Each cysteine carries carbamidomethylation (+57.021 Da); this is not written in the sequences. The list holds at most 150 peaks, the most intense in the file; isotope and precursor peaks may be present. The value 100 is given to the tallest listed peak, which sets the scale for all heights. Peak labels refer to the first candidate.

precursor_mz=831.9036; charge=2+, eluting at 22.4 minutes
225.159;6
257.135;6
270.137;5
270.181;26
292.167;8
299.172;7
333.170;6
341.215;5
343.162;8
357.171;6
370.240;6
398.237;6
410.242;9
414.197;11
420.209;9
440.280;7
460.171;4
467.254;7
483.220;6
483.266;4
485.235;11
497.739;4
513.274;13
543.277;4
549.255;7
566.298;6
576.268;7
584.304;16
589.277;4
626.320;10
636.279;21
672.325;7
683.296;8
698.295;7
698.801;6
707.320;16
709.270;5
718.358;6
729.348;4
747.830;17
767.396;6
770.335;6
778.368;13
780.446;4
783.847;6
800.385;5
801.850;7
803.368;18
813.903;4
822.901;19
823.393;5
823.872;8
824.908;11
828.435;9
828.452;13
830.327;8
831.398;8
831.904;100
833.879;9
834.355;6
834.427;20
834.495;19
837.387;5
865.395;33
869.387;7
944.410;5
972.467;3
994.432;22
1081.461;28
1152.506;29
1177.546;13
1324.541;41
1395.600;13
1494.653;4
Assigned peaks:
| m/z | ion |
|---|---|
| 828.44 | y6 |
| 1177.55 | y9 |
| 589.28 | y9^2 |
| 767.40 | y12^2 |
| 543.28 | b5 |
| 672.33 | b6 |
| 822.90 | precursor-H2O^2 |
| 831.90 | precursor^2 |
Peptide: EVEKGEYNEFYKK
Match confidence: 90%
Modified residues: none
Formula: C76H111N17O25
Explained intensity: 19%
Bonds covered: 5 of 12
Precursor neutral mass: 1661.793 Da

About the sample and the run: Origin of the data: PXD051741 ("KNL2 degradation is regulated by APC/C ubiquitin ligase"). Sample origin: Arabidopsis thaliana. The study asks how the kinetochore protein KNL2 is degraded in Arabidopsis and tests the role of the APC/C ubiquitin ligase. Tagged KNL2 was affinity-purified from Arabidopsis suspension cells, and the co-purified proteins were identified by gel-based LC-MS/MS to find interaction partners, including ubiquitin-pathway proteins. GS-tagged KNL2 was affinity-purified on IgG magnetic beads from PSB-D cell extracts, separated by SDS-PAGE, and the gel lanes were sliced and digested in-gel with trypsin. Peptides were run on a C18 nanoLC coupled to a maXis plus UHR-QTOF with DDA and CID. Conditions of this sample: extract: IgG bead affinity purification, in-gel tryptic digest. The sample was digested using trypsin. Mass spectrometer used: maXis.